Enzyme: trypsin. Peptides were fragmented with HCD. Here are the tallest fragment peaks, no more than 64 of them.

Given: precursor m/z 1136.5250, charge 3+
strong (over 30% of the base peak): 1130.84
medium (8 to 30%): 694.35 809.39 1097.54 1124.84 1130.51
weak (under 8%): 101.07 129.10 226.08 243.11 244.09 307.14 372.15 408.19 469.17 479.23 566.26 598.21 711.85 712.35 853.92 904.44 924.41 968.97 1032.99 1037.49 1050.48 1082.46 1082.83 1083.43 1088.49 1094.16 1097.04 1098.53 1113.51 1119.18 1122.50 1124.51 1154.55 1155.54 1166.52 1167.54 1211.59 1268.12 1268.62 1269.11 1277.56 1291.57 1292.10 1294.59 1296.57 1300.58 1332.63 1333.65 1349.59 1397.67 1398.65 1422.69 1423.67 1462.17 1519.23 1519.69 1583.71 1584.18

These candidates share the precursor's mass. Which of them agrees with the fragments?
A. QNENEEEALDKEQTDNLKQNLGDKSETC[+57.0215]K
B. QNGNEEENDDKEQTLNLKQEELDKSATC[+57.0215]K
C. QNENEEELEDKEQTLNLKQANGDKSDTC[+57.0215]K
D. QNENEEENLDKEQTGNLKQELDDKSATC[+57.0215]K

The answer is D. Matched b and y ions per candidate: 9 for A, 8 for B, 7 for C and 21 for D.

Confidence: firm
Fragment matches: y2 +C[+57.0215]K (307.14), y3 +T (408.19), y4 +A (479.23), y5 +S (566.26), y6 +K (694.35), y7 +D (809.39), y8 +D (924.41), y9 +L (1037.49), y10 +E (1166.52), y11 +Q (1294.59), y12 +K (1422.69), y12 2+ (711.85), y15 2+ +GNL (853.92), y16 2+ +T (904.44), y18 2+ +EQ (1032.99), y19 2+ +K (1097.04), y20 2+ +D (1154.55), y22 2+ +NL (1268.12), y23 2+ +E (1332.63), b2 +QN (243.11), b3 +E (372.15), y1-H2O (129.10), y11-NH3 (1277.56), b2-NH3 (226.08), b4-NH3 (469.17), b5-NH3 (598.21), b9-NH3 (1083.43), b22-NH3 2+ (1291.57), a1 (101.07), parent-H2O 3+ (1130.51), parent-NH3 3+ (1130.84), internal NE (244.09), y12 2+ iso1 (712.35), y19 2+ iso1 (1097.54), y22 2+ iso1 (1268.62)